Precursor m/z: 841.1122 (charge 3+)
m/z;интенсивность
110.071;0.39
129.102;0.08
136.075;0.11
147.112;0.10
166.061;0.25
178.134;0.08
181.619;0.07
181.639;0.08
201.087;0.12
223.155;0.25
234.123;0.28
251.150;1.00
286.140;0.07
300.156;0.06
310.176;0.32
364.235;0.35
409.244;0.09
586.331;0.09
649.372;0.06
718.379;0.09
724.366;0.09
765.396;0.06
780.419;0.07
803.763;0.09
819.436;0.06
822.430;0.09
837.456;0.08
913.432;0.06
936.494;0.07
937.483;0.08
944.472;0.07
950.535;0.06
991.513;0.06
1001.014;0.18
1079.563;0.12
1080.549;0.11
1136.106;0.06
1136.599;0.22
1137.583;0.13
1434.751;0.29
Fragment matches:
imm H	110.071
y1-H2O	129.102
imm Y	136.075
y1	147.112
a2	223.155
b2	251.150
internal GEV	286.140
internal LGE	300.156
y2	310.176
b3	364.235
y3	409.244
b6	649.372
y6	780.419
b9	950.535
b19-H2O 2+	991.513
y20 2+	1079.563
y9	1080.549
y21 2+	1136.106
y10	1137.583
y13	1434.751
Candidate: LHLGEVVTTHPTVGSNVEELVYK (0.99)
Chemical formula: C113H181N29O36 | Intensity explained: 63% | Bonds covered: 11 of 22 | Neutral mass: 2520.315 Da

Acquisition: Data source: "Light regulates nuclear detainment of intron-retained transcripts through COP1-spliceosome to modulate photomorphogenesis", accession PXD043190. Species of origin: Arabidopsis thaliana. Conditions of this sample: genotype: DCS3 overexpression (HA tag); treatment: immunoprecipitation bait DCS3 (HA tag). The digestion used trypsin. Setup: Orbitrap Fusion, HCD.